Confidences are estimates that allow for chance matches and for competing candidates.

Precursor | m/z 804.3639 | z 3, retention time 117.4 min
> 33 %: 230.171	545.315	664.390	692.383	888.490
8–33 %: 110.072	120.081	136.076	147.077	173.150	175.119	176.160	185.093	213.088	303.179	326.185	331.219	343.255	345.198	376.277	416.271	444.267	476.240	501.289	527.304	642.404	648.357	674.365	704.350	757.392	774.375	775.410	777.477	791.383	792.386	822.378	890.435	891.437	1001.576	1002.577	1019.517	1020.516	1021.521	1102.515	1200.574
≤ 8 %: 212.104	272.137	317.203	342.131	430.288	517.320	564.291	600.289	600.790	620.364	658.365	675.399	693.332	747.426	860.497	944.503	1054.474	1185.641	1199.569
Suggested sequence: (tmt)-MDLDSINPDETEEEFQNR
How sure: probable
Mods: a TMT 6/10/11-plex tag on the N-terminus
Formula: C97[13C]4H156N25[15N]O40S
Calculated monoisotopic mass: 2410.0797 Da
Mass error: -4.1 ppm
Intensity explained: 19%
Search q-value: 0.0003
Neutral mass: 2410.070 Da
Order taken from the database: M1-D2, L3-D4, I6-E12, F15-N17
Ions assigned: 175.12 -> y1; 564.29 -> y4; 693.33 -> y5; 822.38 -> y6; 476.24 -> b2; 704.35 -> b4; 791.38 -> b5; 272.14 -> y2-NH3; 120.08 -> Imm-F; 230.17 -> cleaved tag

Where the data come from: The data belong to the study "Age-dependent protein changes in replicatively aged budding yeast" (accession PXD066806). In terms of species, the sample is from Saccharomyces cerevisiae. Sample conditions: strain: BY4743 (diploid); material: isolated nuclei. Enzymatic digestion was performed using trypsin. Spectra from Q Exactive.